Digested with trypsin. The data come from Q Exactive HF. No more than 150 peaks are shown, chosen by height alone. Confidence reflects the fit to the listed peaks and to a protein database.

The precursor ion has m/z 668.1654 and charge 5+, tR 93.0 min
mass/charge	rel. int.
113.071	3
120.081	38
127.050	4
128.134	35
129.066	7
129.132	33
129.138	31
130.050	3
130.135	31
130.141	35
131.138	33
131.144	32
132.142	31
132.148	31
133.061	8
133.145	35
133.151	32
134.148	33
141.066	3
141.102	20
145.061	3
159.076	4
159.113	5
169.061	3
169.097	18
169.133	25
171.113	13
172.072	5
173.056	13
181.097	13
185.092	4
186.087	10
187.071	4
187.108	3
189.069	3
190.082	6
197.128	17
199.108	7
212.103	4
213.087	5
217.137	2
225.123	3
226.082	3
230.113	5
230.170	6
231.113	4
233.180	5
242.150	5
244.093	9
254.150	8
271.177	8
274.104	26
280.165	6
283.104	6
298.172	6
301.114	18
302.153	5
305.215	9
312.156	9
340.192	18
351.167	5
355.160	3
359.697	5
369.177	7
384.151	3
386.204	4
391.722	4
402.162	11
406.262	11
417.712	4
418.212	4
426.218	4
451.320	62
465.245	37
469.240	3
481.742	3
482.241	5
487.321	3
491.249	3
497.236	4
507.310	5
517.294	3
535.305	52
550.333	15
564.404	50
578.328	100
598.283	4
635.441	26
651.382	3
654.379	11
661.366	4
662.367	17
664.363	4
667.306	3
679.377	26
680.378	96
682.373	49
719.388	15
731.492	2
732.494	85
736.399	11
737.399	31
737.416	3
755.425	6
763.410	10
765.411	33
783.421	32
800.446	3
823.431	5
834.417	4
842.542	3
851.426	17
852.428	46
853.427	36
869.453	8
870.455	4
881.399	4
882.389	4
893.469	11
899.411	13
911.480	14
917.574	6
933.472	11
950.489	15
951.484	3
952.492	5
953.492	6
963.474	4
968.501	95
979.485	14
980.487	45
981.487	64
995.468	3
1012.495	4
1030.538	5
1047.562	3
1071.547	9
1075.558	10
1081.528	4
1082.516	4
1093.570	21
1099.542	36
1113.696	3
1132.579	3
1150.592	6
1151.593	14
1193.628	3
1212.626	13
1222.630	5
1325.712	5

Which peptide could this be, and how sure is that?
[TMTpro]-TEFTQGMILPTVNGESVDPVGQPALK[TMTpro]
Certainty: almost certain

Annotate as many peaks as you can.
451.320 -> y1, 564.404 -> y2, 635.441 -> y3, 732.494 -> y4, 917.574 -> y6, 1113.696 -> y8, 406.262 -> b1, 535.305 -> b2, 682.373 -> b3, 783.421 -> b4, 911.480 -> b5, 968.501 -> b6, 1099.542 -> b7, 1212.626 -> b8, 1325.712 -> b9, 517.294 -> b2-H2O, 664.363 -> b3-H2O, 765.411 -> b4-H2O, 893.469 -> b5-H2O, 950.489 -> b6-H2O, 1081.528 -> b7-H2O, 1082.516 -> b7-NH3, 507.310 -> a2, 654.379 -> a3, 755.425 -> a4, 1071.547 -> a7, 254.150 -> PVG internal, 274.104 -> GES internal, 283.104 -> NGE-H2O internal, 301.114 -> NGE internal, 302.153 -> GMI internal, 312.156 -> VDP internal, 369.177 -> DPVG internal, 469.240 -> PTVNG internal, 598.283 -> PTVNGE internal, 120.081 -> imm(F), 305.215 -> tag ion, 128.134 -> reporter ion, 129.132 -> reporter ion, 129.138 -> reporter ion, 130.135 -> reporter ion, 130.141 -> reporter ion, 131.138 -> reporter ion, 131.144 -> reporter ion, 132.142 -> reporter ion, 132.148 -> reporter ion, 133.145 -> reporter ion, 133.151 -> reporter ion, 134.148 -> reporter ion, 951.484 -> b6-H2O M+1

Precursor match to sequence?
Taking 668.1659 as the calculated m/z, the error equals -0.8 ppm.

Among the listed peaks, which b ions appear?
b1, b2, b3, b4, b5, b6, b7, b8 and b9.